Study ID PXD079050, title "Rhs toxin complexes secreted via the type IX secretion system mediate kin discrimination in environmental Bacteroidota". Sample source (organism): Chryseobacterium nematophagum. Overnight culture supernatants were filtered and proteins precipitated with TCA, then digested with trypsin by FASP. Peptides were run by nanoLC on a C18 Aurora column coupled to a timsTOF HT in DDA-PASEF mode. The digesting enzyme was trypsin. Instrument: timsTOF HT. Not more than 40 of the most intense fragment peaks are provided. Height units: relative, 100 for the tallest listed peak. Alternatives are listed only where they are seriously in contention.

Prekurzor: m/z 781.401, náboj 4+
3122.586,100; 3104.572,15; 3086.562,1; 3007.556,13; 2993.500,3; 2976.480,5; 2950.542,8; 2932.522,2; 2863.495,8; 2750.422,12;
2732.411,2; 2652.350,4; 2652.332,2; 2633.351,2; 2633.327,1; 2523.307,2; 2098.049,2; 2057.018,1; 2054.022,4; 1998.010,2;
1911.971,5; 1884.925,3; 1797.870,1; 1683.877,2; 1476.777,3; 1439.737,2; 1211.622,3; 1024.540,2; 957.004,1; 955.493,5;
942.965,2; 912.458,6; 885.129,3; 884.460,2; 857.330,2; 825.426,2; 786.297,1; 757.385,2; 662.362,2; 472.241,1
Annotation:
662.362  y5
825.426  y6
912.458  y7
1211.622  y9
1439.737  y11
1797.870  y14
1884.925  y15
942.965  y15^2
1998.010  y16
884.460  y22^3
2750.422  y23
2863.495  y24
2950.542  y25
3007.556  y26
472.241  b5
757.385  b7
955.493  b9
1911.971  b18
2098.049  b19
2976.480  b26
2633.327  y22-H2O
2732.411  y23-H2O
2932.522  y25-H2O
3122.586  precursor
Proposed peptide: DGSLVERPTIGLSDKDIDWLSYHYSKK 99%
Modifications: none; Share of listed intensity explained: 80%; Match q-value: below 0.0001